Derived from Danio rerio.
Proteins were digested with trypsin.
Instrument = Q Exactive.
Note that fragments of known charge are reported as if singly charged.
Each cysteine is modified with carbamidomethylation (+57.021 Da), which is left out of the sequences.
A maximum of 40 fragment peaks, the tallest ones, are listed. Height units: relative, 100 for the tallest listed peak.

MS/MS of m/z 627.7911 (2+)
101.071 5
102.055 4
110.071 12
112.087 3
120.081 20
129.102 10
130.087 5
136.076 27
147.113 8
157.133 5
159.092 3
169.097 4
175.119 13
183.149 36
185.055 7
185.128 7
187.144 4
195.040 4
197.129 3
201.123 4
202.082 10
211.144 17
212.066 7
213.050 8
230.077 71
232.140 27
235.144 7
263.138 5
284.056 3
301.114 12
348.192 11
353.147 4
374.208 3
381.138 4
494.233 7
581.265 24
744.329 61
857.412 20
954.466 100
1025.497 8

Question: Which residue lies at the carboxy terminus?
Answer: R = arginine.

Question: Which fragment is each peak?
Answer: {"y1+": 175.119, "y2+": 232.140, "y4+": 494.233, "y5+": 581.265, "y6+": 744.329, "y7+": 857.412, "y8+": 954.466, "y9+": 1025.497, "b2+": 230.077, "b3+": 301.114, "b2-H2O+": 212.066, "b2-NH3+": 213.050, "b4-NH3+": 381.138, "a2+": 202.082, "AP internal": 169.097, "PI-CO internal": 183.149, "PI internal": 211.144, "PIY internal": 374.208, "immonium R-NH3": 112.087, "immonium F": 120.081, "immonium Y": 136.076}

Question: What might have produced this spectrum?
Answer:
1. DNAPIYSFDGR (99%)

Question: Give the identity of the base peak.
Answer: m/z 954.466, ion y8+, the last 8 residues (PIYSFDGR), charge 1+.